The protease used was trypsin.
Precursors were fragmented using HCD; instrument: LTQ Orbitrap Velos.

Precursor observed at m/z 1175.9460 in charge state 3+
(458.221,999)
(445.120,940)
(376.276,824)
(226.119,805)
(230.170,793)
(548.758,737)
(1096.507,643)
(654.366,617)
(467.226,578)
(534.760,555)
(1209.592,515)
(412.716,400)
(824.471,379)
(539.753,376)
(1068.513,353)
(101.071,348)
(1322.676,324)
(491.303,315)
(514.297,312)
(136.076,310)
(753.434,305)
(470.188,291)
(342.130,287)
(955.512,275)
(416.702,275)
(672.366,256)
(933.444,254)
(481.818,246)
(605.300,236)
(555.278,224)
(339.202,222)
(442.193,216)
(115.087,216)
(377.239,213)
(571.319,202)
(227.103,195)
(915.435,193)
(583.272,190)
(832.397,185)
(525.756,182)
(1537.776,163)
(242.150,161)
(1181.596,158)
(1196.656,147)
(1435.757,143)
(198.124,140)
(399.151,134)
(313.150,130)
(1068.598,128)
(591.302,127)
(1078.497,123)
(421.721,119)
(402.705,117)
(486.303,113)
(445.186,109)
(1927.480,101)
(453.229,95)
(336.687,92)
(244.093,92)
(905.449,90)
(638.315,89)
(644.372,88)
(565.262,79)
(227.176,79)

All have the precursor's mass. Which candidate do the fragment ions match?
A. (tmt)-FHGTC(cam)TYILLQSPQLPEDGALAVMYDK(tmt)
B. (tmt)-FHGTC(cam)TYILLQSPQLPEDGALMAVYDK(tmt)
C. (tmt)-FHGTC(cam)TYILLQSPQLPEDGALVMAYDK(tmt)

(tmt)-FHGTC(cam)TYILLQSPQLPEDGALMAVYDK(tmt), candidate B.

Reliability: almost certain
Interpreted peaks:
101.07 → Imm-Q
136.08 → Imm-Y
198.12 → internal PQ-CO
226.12 → internal PQ
227.10 → internal PE
227.18 → internal IL
230.17 → cleaved tag
242.15 → internal LQ
244.09 → internal DGA
313.15 → internal QSP
336.69 → b4(2+)
339.20 → internal PQL
342.13 → internal PED
376.28 → y1
377.24 → b1
399.15 → internal PEDG
416.70 → b5(2+)
458.22 → b6-H2O(2+)
467.23 → b6(2+)
470.19 → internal PEDGA
486.30 → a2
491.30 → y2
514.30 → b2
539.75 → b7-H2O(2+)
548.76 → b7(2+)
571.32 → b3
583.27 → internal PEDGAL
605.30 → b8(2+)
644.37 → a4
654.37 → y3
672.37 → b4
753.43 → y4
824.47 → y5
832.40 → b5
905.45 → a6
915.44 → b6-H2O
933.44 → b6
955.51 → y6
1068.51 → a7
1068.60 → y7
1078.50 → b7-H2O
1096.51 → b7
1181.60 → a8
1196.66 → y9
1209.59 → b8
1322.68 → b9
1435.76 → b10
1537.78 → y12